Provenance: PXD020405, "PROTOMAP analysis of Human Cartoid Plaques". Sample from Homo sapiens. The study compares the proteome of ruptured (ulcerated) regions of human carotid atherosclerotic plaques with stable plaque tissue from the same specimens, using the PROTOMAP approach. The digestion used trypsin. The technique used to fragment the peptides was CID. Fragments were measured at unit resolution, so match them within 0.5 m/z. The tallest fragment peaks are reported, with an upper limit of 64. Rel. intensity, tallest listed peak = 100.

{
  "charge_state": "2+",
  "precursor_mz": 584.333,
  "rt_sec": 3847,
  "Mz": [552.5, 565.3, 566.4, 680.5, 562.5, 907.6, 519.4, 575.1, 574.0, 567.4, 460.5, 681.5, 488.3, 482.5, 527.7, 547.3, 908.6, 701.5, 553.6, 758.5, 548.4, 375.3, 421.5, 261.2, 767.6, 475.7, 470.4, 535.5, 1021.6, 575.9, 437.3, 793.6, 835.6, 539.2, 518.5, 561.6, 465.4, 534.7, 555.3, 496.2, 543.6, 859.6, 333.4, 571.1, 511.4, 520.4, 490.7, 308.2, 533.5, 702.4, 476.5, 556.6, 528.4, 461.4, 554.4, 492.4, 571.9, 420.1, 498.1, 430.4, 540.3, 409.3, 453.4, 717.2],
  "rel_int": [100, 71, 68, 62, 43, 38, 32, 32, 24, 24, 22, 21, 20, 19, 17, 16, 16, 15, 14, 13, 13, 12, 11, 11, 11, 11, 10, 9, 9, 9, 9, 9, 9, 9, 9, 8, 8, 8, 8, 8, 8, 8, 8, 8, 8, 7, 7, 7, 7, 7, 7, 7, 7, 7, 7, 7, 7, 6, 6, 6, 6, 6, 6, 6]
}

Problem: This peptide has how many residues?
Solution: 10 residues long.

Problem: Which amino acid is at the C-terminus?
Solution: Residue: lysine (K).

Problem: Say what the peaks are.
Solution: 333.4 (y3); 470.4 (y4); 680.5 (y6); 793.6 (y7); 907.6 (y8); 261.2 (b2); 375.3 (b3); 488.3 (b4); 835.6 (b7); 1021.6 (b9); 575.1 (p-H2O(2+)); 681.5 (y6 iso1); 908.6 (y8 iso1)

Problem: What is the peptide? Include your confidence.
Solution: LM(+15.99)NLPLHSVK - 0.99

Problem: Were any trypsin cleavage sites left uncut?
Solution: There are none.

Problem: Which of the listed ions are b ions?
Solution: b2, b3, b4, b7 and b9.

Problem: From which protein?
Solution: Protein Niban 1 (NIBAN1, Q9BZQ8), residues 396 to 405.

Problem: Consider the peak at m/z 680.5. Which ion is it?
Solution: mz=680.5; ion=y6; description=the last 6 residues (PLHSVK), charge 1+